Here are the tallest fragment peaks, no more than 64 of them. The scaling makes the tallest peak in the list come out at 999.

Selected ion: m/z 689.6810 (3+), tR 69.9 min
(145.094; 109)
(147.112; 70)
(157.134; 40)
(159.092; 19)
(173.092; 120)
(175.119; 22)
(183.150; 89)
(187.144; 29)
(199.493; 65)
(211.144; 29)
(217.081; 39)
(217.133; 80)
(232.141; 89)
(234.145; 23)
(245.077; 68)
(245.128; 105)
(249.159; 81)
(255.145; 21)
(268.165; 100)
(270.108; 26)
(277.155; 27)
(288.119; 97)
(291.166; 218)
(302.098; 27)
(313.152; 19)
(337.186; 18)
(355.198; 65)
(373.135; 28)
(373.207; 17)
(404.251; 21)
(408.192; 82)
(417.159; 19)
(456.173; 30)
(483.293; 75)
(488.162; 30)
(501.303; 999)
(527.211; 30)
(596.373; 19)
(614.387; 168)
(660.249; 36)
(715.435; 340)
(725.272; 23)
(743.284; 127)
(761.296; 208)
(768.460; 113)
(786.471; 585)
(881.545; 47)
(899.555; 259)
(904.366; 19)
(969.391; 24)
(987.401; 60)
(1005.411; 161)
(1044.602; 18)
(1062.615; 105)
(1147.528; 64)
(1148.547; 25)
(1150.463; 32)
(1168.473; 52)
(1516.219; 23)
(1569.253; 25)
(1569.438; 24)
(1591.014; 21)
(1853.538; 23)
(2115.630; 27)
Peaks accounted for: y1 at 147.11 | y2 at 234.15 | y3 at 291.17 | y4 at 404.25 | y5 at 501.30 | y6 at 614.39 | y7 at 715.44 | y8 at 786.47 | y9 at 899.56 | y10 at 1062.62 | b2 at 173.09 | b3 at 288.12 | b4 at 417.16 | b7 at 660.25 | b8 at 761.30 | b10 at 1005.41 | b11 at 1168.47 | y5-H2O at 483.29 | y6-H2O at 596.37 | y8-H2O at 768.46 | y9-H2O at 881.55 | y10-H2O at 1044.60 | b3-H2O at 270.11 | b5-H2O at 456.17 | b6-H2O at 527.21 | b8-H2O at 743.28 | b10-H2O at 987.40 | b11-H2O at 1150.46 | internal-LP-CO at 183.15 | internal-LP at 211.14 | internal-DT at 217.08 | internal-PF-CO at 217.13 | internal-DE at 245.08 | internal-PF at 245.13 | internal-YL-CO at 249.16 | internal-PIG at 268.17 | internal-YL at 277.16 | internal-DEG at 302.10 | internal-PIGS at 355.20 | internal-ADEG at 373.14 | internal-PFY at 408.19
Best match: TADEGADTPFYLATLPIGSK [near certain, 99%]
Elemental formula: C93H143N21O32
Precursor mass error: +0.2 ppm
Backbone bonds with an ion: 15 of 19
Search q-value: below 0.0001
Taxon: Schistosoma mansoni
Observed mass: 2066.021 Da
Order not shown by the fragments: T1-A2, G5-D7, P9-F10

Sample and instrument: Source species: Schistosoma mansoni. Experimental condition: material: esophageal fragment; time: adult, 45 days after mouse infection. Proteolysis was carried out with trypsin.